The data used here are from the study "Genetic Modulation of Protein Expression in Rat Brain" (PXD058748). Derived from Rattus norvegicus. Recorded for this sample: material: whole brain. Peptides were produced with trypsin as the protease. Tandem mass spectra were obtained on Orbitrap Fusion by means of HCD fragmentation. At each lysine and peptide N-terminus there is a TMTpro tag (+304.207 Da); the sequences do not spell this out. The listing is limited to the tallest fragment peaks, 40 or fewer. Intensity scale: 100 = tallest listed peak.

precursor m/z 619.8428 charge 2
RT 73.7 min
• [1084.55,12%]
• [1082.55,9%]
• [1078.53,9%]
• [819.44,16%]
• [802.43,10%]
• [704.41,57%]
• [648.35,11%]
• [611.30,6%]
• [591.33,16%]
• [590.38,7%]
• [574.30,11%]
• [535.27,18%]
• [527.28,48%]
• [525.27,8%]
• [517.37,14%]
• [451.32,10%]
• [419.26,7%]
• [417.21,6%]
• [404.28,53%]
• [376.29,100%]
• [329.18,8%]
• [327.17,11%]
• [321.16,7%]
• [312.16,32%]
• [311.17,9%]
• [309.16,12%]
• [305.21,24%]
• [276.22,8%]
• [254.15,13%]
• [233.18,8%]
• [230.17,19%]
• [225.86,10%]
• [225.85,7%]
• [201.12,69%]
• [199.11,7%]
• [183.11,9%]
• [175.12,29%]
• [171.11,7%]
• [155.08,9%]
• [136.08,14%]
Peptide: DDLPGVYR
How sure: near certain, 99%
Modifications: only the fixed ones; Calculated monoisotopic mass: 1237.6627 Da; Share of listed intensity explained: 31%; Cleavages seen: 5 of 7; From protein: SKI3 subunit of superkiller complex (Skic3, D3ZL50); Organism: Rattus norvegicus; Order not shown by the fragments: P4-G5, V6-Y7
Fragment annotation: 136.08 = immonium Y; 175.12 = y1; 254.15 = int PGV; 305.21 = tag ion; 321.16 = y2-NH3; 417.21 = int PGVY; 535.27 = b2; 574.30 = y5-NH3; 591.33 = y5; 648.35 = b3; 704.41 = y6; 802.43 = b5; 819.44 = y7